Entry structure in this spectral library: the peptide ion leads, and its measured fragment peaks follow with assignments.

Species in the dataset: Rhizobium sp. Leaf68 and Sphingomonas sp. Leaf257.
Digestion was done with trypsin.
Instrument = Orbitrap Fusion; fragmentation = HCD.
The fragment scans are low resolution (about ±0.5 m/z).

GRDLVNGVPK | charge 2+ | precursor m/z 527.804
129.1, 25 y1-H2O; 130.1, 5; 136.1, 5; 147.1, 14 y1; 159.0, 4; 175.1, 8; 199.0, 4; 209.1, 4; 226.2, 24 y2-H2O; 227.1, 6
232.1, 3; 244.1, 100 y2; 245.1, 8; 247.6, 4; 262.0, 5; 269.0, 3; 329.3, 4 b3; 334.2, 6; 339.1, 4; 342.6, 5
348.3, 7; 355.3, 3; 356.5, 3; 357.2, 4; 362.2, 3; 368.1, 3; 370.2, 6; 376.2, 3; 383.4, 9; 398.2, 3
403.3, 3; 422.8, 3; 425.6, 5; 431.0, 4; 433.8, 4; 442.2, 3 b4; 448.1, 5; 454.0, 4; 480.9, 4; 496.1, 7
497.3, 6; 499.2, 4; 507.8, 4; 510.0, 3; 514.4, 5; 519.2, 8; 520.6, 4; 522.3, 3; 541.4, 8 b5; 575.3, 3
583.1, 3; 594.2, 3; 595.5, 3; 596.3, 4; 613.3, 3 y6; 621.4, 4; 645.5, 4; 712.4, 33 b7; 713.2, 4 b7 M+1; 760.4, 5
783.5, 62 a8; 784.5, 12; 811.5, 86 b8; 812.5, 20 b8 M+1
Estimated probability: 0.99

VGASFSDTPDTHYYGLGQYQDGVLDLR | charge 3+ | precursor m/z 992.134
120.1, 27 imm. F; 129.1, 23 a2; 136.1, 16 imm. Y; 157.0, 51 b2; 159.1, 22; 175.1, 16 y1; 183.2, 14; 185.2, 13; 187.2, 14; 215.1, 27
216.1, 14; 228.1, 22 b3; 235.1, 16; 243.2, 22; 288.2, 100 y2; 297.2, 18 b4-H2O; 314.2, 14; 315.2, 23 b4; 345.2, 20; 373.2, 22
403.2, 20 y3; 416.3, 20; 417.2, 15; 419.1, 13; 434.1, 21; 516.3, 15 y4; 585.3, 15; 608.9, 19; 614.4, 17; 632.3, 17
665.1, 14; 672.4, 45 y6; 673.3, 20 y6 M+1; 728.8, 14; 733.3, 14; 742.6, 13; 757.6, 14; 778.1, 16; 785.4, 17; 787.5, 34 y7
797.5, 13; 798.5, 17; 799.5, 14; 827.2, 15; 833.8, 19; 835.5, 18; 841.1, 14; 842.9, 13; 857.6, 15; 868.5, 15
898.5, 13 y8-NH3; 904.4, 16; 909.0, 21; 915.6, 16 y8; 916.5, 28; 942.9, 22; 949.6, 13; 964.7, 16; 971.4, 16; 980.3, 14
983.3, 20; 988.0, 14; 1078.6, 27 y9; 1106.0, 34 y19(2+)
Estimated probability: 0.99